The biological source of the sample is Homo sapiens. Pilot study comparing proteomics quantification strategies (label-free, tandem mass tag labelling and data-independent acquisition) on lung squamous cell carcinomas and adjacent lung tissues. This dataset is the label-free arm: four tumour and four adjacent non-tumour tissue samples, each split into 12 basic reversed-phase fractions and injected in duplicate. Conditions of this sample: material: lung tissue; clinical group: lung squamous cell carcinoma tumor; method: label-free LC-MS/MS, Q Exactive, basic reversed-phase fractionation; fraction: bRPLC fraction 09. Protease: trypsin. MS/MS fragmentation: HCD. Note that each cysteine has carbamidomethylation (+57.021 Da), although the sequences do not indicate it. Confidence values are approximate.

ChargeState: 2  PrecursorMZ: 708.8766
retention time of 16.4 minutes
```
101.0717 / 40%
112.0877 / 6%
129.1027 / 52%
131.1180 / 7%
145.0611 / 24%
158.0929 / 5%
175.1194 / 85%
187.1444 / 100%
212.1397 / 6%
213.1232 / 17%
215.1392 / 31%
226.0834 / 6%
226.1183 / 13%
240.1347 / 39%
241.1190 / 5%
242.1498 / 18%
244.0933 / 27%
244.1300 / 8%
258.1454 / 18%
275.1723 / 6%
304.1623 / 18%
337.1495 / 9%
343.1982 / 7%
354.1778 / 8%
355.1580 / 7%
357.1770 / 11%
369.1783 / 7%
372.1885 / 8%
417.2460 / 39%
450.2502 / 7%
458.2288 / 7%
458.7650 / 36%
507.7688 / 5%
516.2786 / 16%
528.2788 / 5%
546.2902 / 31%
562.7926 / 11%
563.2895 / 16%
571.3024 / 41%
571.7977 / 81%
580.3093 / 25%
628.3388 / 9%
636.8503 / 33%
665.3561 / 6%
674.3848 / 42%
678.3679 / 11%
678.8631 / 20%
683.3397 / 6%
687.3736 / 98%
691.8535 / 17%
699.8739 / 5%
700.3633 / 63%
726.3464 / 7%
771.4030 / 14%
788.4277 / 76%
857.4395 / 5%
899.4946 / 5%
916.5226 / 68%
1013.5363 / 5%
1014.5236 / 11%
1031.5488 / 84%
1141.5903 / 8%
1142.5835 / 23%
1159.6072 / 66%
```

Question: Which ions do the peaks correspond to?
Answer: y1 175.1194, y2 304.1623, y3 417.2460, y4 546.2902, y5 674.3848, y6 788.4277, y7 916.5226, y7^2+ 458.7650, y8 1031.5488, y8^2+ 516.2786, y9 1159.6072, y9^2+ 580.3093, y10^2+ 636.8503, b1 145.0611, b2 258.1454, b6^2+ 372.1885, y1-NH3 158.0929, y4-H2O 528.2788, y6-NH3 771.4030, y7-NH3 899.4946, y7-NH3^2+ 450.2502, y8-H2O 1013.5363, y8-NH3 1014.5236, y8-NH3^2+ 507.7688, y9-H2O 1141.5903, y9-NH3 1142.5835, y9-H2O^2+ 571.3024, y9-NH3^2+ 571.7977, y10-NH3^2+ 628.3388, b2-H2O 240.1347, b3-NH3 369.1783, b6-NH3 726.3464, parent-H2O^2+ 699.8739, parent-NH3^2+ 700.3633, internal IQ 242.1498, internal QD 244.0933, internal DK 244.1300, internal IQD 357.1770, immonium Q 101.0717, immonium R-NH3 112.0877

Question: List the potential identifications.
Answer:
* [Carbamyl]-TIQDKNKEIER	99%

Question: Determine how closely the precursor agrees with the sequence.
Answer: Calculated m/z: 708.8757; error: +1.3 ppm.

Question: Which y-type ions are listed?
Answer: y1, y2, y3, y4, y5, y6, y7, y8, y9 and y10.